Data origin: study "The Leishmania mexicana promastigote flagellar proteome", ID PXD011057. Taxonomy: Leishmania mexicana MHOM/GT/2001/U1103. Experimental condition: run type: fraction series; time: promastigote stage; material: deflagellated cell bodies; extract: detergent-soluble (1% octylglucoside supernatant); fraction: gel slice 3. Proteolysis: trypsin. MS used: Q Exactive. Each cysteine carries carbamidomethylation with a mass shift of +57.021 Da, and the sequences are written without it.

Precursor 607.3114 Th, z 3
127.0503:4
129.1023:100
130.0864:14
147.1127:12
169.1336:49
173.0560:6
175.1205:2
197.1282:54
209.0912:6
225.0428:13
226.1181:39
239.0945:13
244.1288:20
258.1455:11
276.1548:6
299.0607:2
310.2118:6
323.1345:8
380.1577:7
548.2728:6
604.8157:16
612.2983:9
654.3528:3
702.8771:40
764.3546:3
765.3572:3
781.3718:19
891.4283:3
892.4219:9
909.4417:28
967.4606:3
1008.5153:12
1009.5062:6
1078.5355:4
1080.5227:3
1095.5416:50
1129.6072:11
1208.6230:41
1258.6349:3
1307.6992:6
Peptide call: GDDKPVISVQYRGEEK, probability 0.99
Intensity explained: 77%
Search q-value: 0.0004
Organism: Leishmania mexicana
Precursor neutral mass: 1818.912 Da
Stretches of unproven order: G1-D2, D3-K4, Q10-E14
Labelled peaks: y1 147.1127, y2 276.1548, y7 909.4417, y8 1008.5153, y9 1095.5416, y9^2 548.2728, y10 1208.6230, y10^2 604.8157, y11 1307.6992, y11^2 654.3528, y12^2 702.8771, b2 173.0560, b6 612.2983, y1-18 129.1023, y1-17 130.0864, y2-18 258.1455, y6-17 764.3546, y7-18 891.4283, y7-17 892.4219, internal PV-28 169.1336, internal PV 197.1282, internal DK 244.1288, internal PVI 310.2118